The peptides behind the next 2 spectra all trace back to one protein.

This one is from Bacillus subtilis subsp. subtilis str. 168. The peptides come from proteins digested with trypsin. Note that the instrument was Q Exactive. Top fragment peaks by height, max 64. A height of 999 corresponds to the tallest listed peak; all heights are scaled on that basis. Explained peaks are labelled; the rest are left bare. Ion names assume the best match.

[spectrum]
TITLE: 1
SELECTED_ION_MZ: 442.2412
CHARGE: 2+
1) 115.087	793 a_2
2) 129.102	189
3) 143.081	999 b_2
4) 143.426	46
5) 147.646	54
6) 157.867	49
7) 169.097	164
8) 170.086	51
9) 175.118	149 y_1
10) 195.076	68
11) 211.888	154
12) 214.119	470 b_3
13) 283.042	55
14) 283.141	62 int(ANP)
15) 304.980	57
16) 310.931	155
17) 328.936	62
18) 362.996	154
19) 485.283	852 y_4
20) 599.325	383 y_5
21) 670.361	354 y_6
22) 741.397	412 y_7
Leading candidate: AAAANPNVR (very high, 99%)

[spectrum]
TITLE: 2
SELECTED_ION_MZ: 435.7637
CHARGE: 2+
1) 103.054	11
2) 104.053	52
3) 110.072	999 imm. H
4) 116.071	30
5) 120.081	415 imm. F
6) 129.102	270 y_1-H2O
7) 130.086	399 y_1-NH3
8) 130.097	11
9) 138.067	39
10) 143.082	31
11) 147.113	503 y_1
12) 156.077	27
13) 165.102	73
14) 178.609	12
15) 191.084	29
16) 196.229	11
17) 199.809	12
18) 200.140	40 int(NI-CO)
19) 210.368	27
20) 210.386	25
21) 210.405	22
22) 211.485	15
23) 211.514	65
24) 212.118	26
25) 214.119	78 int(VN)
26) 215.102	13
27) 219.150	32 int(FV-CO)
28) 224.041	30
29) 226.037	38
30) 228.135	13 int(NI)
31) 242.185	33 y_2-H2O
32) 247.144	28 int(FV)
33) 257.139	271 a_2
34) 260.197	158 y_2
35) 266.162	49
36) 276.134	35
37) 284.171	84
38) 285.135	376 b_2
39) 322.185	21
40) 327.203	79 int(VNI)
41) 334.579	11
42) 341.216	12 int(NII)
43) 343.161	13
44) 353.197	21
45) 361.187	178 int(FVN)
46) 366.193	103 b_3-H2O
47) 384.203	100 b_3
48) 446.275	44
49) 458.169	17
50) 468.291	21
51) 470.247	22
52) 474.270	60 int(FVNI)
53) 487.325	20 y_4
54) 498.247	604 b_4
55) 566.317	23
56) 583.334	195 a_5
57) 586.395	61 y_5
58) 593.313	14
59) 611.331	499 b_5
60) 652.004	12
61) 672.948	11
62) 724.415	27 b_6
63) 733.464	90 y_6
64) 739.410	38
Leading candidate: HFVNIIK (very high, 99%)

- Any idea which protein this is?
  Surfactin synthase subunit 2 (srfAB, Q04747).